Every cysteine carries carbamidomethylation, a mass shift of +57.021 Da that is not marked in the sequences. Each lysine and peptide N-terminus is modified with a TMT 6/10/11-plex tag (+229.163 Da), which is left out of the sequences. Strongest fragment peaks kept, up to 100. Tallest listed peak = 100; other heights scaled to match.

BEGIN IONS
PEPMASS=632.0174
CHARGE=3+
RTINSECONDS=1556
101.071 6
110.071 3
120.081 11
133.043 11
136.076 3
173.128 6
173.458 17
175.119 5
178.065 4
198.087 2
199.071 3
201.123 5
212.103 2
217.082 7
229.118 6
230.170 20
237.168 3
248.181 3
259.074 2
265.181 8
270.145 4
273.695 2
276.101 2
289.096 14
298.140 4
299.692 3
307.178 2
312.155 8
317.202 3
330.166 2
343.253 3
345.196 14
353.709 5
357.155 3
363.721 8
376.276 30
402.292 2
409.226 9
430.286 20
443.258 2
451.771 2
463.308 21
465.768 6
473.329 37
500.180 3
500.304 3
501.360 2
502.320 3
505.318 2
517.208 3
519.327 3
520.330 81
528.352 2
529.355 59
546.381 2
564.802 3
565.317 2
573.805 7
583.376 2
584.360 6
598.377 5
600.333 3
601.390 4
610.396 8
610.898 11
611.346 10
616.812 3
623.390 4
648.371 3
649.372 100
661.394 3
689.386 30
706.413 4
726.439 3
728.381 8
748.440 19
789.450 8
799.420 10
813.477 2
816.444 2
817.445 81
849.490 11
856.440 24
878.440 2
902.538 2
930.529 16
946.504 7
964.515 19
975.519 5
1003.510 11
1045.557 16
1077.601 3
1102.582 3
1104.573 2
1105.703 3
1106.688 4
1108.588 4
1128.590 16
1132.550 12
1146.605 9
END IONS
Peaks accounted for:
imm Q: 101.071
imm C(cam): 133.043
internal TV-28: 173.128
internal DT-18: 199.071
internal TV: 201.123
internal DT: 217.082
internal ID: 229.118
intact tag: 230.170
internal CQ: 289.096
internal IDT-18: 312.155
b1: 317.202
internal IDT: 330.166
y1: 376.276
a2: 402.292
b2: 430.286
y2: 463.308
a3: 501.360
y3-18: 502.320
internal CQID: 517.208
y3: 520.330
b3: 529.355
y4: 649.372
a4: 661.394
b4: 689.386
y5: 748.440
a5: 789.450
b5: 817.445
y6: 849.490
a6: 902.538
b6: 930.529
y7-18: 946.504
y7: 964.515
b7: 1045.557
y8: 1077.601
b8-18: 1128.590
b8: 1146.605
Matches:
- SIVCQIDTVEGSK [very strong, 99%]
Calculated mass: 1893.0283 Da
Mass error: +1.1 ppm
Bond coverage: 12 of 12
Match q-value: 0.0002
Protein match: Intermembrane lipid transfer protein VPS13A (VPS13A, Q96RL7)
Residues: 1976-1988
Taxon: Homo sapiens
Measured neutral mass: 1893.030 Da
Residues whose order the peaks leave open: none

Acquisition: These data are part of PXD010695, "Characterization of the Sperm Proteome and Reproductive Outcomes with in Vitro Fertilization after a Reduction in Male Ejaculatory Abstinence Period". The sample is from Homo sapiens. Recorded for this sample: material: sperm from semen; clinical group: normal. Peptides were generated by digestion with trypsin. Mass spectrometer: Orbitrap Fusion. Fragmentation method: HCD.